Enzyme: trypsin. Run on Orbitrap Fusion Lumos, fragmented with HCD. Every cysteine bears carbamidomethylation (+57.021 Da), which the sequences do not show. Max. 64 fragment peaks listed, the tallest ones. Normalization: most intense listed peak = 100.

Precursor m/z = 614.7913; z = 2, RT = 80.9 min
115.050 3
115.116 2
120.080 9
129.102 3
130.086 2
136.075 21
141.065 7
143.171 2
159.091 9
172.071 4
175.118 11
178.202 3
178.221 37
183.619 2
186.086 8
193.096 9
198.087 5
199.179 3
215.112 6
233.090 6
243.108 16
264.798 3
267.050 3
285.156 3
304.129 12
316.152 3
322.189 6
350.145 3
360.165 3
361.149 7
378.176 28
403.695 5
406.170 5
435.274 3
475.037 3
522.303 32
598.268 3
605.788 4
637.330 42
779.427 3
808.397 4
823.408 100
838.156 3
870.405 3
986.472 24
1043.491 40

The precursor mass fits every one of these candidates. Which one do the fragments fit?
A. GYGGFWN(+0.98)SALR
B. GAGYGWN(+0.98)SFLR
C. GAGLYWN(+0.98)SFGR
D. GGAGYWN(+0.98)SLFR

Best fit: D

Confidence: 0.99
Interpreted peaks:
* 115.050 = b2
* 120.080 = F immonium
* 136.075 = Y immonium
* 159.091 = W immonium
* 175.118 = y1
* 186.086 = b3
* 215.112 = a4
* 243.108 = b4
* 316.152 = internal-N(+0.98)SL
* 322.189 = y2
* 378.176 = a5
* 403.695 = y6-NH3(2+)
* 406.170 = b5
* 435.274 = y3
* 522.303 = y4
* 605.788 = parent-H2O(2+)
* 637.330 = y5
* 823.408 = y6
* 986.472 = y7
* 1043.491 = y8